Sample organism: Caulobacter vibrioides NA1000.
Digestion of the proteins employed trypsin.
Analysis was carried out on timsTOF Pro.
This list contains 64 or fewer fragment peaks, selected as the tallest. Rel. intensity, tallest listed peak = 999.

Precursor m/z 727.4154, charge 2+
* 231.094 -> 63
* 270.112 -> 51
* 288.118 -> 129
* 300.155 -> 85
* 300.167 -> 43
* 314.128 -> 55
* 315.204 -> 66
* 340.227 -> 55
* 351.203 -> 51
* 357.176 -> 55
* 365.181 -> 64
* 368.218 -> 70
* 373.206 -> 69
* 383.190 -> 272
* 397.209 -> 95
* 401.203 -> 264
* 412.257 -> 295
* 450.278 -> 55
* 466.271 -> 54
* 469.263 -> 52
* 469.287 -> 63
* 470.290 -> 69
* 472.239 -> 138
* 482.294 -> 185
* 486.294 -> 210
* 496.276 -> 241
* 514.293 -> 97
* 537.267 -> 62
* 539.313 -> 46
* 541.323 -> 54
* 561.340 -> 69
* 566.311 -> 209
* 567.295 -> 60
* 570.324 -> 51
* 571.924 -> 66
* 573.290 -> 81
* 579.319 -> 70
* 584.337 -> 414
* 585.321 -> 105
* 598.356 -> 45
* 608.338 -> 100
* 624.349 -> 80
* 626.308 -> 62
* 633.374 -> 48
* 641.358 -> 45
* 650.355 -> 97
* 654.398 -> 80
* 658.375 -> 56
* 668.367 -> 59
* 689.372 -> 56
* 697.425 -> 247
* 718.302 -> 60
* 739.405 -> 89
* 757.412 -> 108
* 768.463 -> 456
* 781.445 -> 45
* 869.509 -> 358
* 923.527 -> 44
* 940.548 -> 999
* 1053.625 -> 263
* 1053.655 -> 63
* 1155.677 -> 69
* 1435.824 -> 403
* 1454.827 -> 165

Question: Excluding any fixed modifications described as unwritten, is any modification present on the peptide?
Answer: No reportable modification.

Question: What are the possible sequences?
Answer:
1) IGETIATALTAPAPK: 99%

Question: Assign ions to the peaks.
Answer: int GET = 288.12, b3 = 300.16, y3 = 315.20, a4 = 373.21, b4-H2O = 383.19, b4 = 401.20, y4 = 412.26, y5-NH3 = 466.27, a5 = 486.29, b5-H2O = 496.28, b5 = 514.29, y6 = 584.34, b6 = 585.32, b7-H2O = 668.37, y7 = 697.43, b8-H2O = 739.41, b8 = 757.41, y8 = 768.46, y9 = 869.51, y10-NH3 = 923.53, y10 = 940.55, y11 = 1053.63

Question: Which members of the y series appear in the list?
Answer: y3, y4, y6, y7, y8, y9, y10 and y11.

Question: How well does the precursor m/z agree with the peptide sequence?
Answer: The deviation from the calculated m/z of 727.4167 is -1.8 ppm.

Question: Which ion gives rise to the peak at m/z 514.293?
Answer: Peak at m/z 514.293, assigned b5: the first 5 residues (IGETI), charge 1+.